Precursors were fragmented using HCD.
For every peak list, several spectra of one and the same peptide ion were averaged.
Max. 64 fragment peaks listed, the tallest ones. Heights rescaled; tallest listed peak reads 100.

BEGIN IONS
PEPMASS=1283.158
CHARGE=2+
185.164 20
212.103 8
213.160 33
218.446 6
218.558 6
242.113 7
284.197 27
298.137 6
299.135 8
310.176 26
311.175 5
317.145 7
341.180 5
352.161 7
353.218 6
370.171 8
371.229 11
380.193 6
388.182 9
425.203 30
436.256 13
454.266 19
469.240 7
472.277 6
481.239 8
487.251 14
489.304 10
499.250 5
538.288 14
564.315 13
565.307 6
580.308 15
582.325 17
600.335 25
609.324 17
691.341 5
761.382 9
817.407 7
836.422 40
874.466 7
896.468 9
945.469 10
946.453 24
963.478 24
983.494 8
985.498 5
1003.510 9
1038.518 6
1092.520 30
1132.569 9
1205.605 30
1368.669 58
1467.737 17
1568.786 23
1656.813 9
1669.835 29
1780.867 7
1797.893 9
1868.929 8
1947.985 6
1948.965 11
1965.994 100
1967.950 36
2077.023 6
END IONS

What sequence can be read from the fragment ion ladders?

The precursor ion (m/z 1283.158, charge 2+) has a neutral mass of 2564.301 Da.

y ions, from the C-terminus, starting at water plus a proton (19.018):
y2 310.176: +291.158 = a gap that fits K + Y (order open)
y3 425.203: +115.027 = D
y4 538.288: +113.085 = L/I
y5 609.324: +71.036 = A
y? 963.478: +354.154 = an open gap
y? 1092.520: +129.042 = E
y? 1205.605: +113.085 = L/I
y? 1368.669: +163.064 = Y
y? 1467.737: +99.068 = V
y? 1568.786: +101.049 = T
y? 1669.835: +101.049 = T
y? 1797.893: +128.058 = Q
y? 1868.929: +71.036 = A
y? 1965.994: +97.065 = P
Gap from the last y ion to MH+: 599.31 = an open gap

The b-ion series, read from the N-terminus, with a start of 1.007 (one proton):
b2 213.160: +212.153 = a gap that fits L/I + V (order open)
b3 284.197: +71.037 = A
b4 371.229: +87.032 = S
b5 472.277: +101.048 = T
b6 600.335: +128.058 = Q

These steps get as far as <gap 212.153>ASTQPAQTTVYLE<gap 354.154>ALD<gap 291.158>, leaving the gaps open. L stands for leucine or isoleucine, which have the same mass.

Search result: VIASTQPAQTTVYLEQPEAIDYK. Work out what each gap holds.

Gap 212.153 -> VI (212.152)
Gap 354.154 -> QPE (354.154)
Gap 291.158 -> YK (291.158)
The peptide's calculated mass is 2564.301 Da.

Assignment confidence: 99%
What each peak is: 310.176 y2 +YK; 425.203 y3 +D; 538.288 y4 +I; 609.324 y5 +A; 963.478 y8 +QPE; 1092.520 y9 +E; 1205.605 y10 +L; 1368.669 y11 +Y; 1467.737 y12 +V; 1568.786 y13 +T; 1669.835 y14 +T; 1797.893 y15 +Q; 1868.929 y16 +A; 1965.994 y17 +P; 983.494 y17(2+); 213.160 b2 +VI; 284.197 b3 +A; 371.229 b4 +S; 472.277 b5 +T; 600.335 b6 +Q; 817.407 y7-18; 945.469 y8-18; 946.453 y8-17; 1780.867 y15-17; 1947.985 y17-18; 1948.965 y17-17; 2077.023 y18-17; 1038.518 y18-18(2+); 353.218 b4-18; 454.266 b5-18; 582.325 b6-18; 185.164 a2; 298.137 int(PEA); 299.135 int(STQ-18); 317.145 int(STQ); 388.182 int(ASTQ); 499.250 int(PAQTT); 311.175 y2 iso1